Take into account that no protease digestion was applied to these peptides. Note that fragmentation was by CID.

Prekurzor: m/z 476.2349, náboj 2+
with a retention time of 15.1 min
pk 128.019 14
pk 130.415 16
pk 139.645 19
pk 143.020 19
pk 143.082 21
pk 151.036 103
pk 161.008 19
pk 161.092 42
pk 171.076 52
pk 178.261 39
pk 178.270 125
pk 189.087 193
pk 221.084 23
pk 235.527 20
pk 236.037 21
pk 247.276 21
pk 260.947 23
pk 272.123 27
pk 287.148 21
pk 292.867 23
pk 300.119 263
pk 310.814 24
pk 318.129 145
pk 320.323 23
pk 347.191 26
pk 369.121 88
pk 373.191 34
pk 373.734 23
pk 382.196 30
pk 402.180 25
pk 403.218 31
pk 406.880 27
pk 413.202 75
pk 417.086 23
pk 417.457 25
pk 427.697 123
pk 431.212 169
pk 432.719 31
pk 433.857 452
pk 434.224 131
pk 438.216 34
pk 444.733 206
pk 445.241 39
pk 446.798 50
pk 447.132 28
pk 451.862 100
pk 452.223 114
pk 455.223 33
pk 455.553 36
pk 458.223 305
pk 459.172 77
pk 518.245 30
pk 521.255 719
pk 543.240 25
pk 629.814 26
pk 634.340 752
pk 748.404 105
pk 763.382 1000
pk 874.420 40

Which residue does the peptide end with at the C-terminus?
The residue is lysine (K).

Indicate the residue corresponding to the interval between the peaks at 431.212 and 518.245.
Peak-to-peak difference 87.033; matches serine (S), residue mass 87.032.

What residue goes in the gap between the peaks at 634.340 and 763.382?
The peaks are 129.042 apart, matching glutamate (E) with residue mass 129.043.

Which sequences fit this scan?
STEISSAEK
Match probability: 0.99

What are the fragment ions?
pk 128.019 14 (?)
pk 130.415 16 (?)
pk 139.645 19 (?)
pk 143.020 19 (?)
pk 143.082 21 (?)
pk 151.036 103 (?)
pk 161.008 19 (?)
pk 161.092 42 (a2)
pk 171.076 52 (b2-H2O)
pk 178.261 39 (?)
pk 178.270 125 (?)
pk 189.087 193 (b2)
pk 221.084 23 (?)
pk 235.527 20 (?)
pk 236.037 21 (?)
pk 247.276 21 (?)
pk 260.947 23 (?)
pk 272.123 27 (?)
pk 287.148 21 (?)
pk 292.867 23 (?)
pk 300.119 263 (b3-H2O)
pk 310.814 24 (?)
pk 318.129 145 (b3)
pk 320.323 23 (?)
pk 347.191 26 (y3)
pk 369.121 88 (?)
pk 373.191 34 (y7-H2O 2+)
pk 373.734 23 (?)
pk 382.196 30 (y7 2+)
pk 402.180 25 (?)
pk 403.218 31 (a4)
pk 406.880 27 (?)
pk 413.202 75 (b4-H2O)
pk 417.086 23 (?)
pk 417.457 25 (?)
pk 427.697 123 (?)
pk 431.212 169 (b4)
pk 432.719 31 (y8 2+)
pk 433.857 452 (?)
pk 434.224 131 (y4)
pk 438.216 34 (?)
pk 444.733 206 (?)
pk 445.241 39 (?)
pk 446.798 50 (?)
pk 447.132 28 (?)
pk 451.862 100 (?)
pk 452.223 114 (?)
pk 455.223 33 (?)
pk 455.553 36 (?)
pk 458.223 305 (?)
pk 459.172 77 (?)
pk 518.245 30 (b5)
pk 521.255 719 (y5)
pk 543.240 25 (?)
pk 629.814 26 (?)
pk 634.340 752 (y6)
pk 748.404 105 (?)
pk 763.382 1000 (y7)
pk 874.420 40 (?)